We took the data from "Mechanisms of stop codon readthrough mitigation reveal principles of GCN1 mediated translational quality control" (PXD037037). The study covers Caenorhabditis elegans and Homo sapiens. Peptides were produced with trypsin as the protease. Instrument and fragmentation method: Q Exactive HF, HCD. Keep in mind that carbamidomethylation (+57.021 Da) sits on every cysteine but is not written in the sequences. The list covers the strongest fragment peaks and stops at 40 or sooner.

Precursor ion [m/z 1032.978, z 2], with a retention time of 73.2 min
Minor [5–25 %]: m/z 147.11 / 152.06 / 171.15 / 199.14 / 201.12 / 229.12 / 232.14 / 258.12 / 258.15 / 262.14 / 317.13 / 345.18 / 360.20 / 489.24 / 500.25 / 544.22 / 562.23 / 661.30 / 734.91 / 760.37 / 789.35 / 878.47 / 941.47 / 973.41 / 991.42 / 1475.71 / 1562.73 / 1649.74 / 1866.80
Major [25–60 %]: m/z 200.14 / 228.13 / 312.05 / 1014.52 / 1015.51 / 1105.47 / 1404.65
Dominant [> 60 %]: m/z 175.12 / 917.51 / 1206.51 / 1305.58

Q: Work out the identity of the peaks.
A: y1 +R at 175.12; y2 +G at 232.14; y3 +Q at 360.20; y4 +E at 489.24; y7 +GNE at 789.35; y8 +W(ox) at 991.42; y9 +N at 1105.47; y10 +T at 1206.51; y11 +V at 1305.58; y12 +V at 1404.65; y13 +A at 1475.71; y14 +S at 1562.73; y15 +S at 1649.74; y17 +GC at 1866.80; b2 +VV at 199.14; b7 at 661.30; b8 +V at 760.37; y8-H2O at 973.41; y9-H2O++ at 544.22; a2 at 171.15; internal VT at 201.12; internal NW(ox) at 317.13; internal SSAV at 345.18

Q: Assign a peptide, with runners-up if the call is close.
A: VVGCSSAVVTNW(ox)GNEEQGR (90%)

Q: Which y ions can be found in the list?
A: y1, y2, y3, y4, y7, y8, y9, y10, y11, y12, y13, y14, y15 and y17.

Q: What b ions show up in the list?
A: b2, b7 and b8.